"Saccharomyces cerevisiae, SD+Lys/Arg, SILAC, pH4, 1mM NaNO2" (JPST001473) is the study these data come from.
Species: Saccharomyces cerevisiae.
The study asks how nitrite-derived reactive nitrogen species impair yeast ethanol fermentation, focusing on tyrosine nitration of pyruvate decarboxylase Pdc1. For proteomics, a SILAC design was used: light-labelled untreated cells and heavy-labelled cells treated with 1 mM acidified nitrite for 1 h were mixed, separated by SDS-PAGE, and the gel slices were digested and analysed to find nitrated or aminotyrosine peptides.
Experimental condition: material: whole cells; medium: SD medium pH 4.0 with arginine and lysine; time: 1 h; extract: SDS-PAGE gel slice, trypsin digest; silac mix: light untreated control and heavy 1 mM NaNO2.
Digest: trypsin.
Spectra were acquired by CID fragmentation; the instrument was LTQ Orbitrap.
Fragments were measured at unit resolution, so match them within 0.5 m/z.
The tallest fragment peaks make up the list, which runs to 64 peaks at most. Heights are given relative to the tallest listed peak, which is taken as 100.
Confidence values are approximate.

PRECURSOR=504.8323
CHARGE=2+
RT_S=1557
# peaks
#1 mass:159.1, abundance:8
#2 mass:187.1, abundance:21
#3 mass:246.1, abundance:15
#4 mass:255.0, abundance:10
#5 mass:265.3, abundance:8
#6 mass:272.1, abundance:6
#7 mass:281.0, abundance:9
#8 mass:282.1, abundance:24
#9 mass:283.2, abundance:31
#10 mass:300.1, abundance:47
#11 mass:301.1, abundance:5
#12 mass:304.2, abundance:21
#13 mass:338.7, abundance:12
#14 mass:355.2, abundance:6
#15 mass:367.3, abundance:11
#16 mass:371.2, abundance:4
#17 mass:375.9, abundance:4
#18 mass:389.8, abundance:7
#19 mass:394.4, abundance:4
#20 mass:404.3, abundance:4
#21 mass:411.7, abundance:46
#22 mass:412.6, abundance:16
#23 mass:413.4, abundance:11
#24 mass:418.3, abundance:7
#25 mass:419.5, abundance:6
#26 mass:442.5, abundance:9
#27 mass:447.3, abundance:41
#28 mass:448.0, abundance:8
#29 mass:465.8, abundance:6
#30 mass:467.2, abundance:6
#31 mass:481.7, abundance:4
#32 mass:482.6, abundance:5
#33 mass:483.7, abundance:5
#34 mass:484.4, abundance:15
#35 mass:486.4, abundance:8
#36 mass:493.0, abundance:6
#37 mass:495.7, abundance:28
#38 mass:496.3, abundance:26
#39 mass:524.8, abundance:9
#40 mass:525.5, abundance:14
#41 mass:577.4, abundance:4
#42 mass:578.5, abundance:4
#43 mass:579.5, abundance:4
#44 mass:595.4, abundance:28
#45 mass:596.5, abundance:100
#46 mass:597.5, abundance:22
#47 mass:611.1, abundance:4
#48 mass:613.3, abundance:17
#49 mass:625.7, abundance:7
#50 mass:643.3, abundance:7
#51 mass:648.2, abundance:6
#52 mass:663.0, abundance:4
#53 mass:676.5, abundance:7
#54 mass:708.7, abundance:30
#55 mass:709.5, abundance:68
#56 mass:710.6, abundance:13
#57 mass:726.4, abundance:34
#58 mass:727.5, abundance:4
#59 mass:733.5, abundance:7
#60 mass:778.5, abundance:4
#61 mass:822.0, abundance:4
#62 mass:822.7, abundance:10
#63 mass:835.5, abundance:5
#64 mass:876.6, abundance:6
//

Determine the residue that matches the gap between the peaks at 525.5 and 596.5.
The gap equals 71.0 and corresponds to alanine (A), which has a residue mass of 71.0.

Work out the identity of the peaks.
* 596.5 = y5
* 709.5 = y6
* 300.1 = b3
* 411.7 = y7^2+
* 447.3 = y8^2+
* 726.4 = b7
* 283.2 = y2
* 282.1 = b3-H2O
* 187.1 = b2
* 484.4 = b5
* 525.5 = y4
* 710.6 = y6 M+1
* 822.7 = y7
* 159.1 = a2
* 265.3 = y2-H2O
* 272.1 = a3
* 876.6 = y8-NH3
* 578.5 = y5-H2O
* 394.4 = y3-H2O
* 727.5 = b7 M+1

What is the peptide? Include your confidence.
#1 DALIAIEK(+4)K(+4): secure

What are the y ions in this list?
y2, y4, y5, y6, y7 and y8.

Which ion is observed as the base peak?
The annotation at m/z 596.5 is y5, which stands for the last 5 residues (AIEKK), charge 1+.

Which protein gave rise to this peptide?
Leucine--tRNA ligase, cytoplasmic (CDC60, P26637), residues 14 to 22.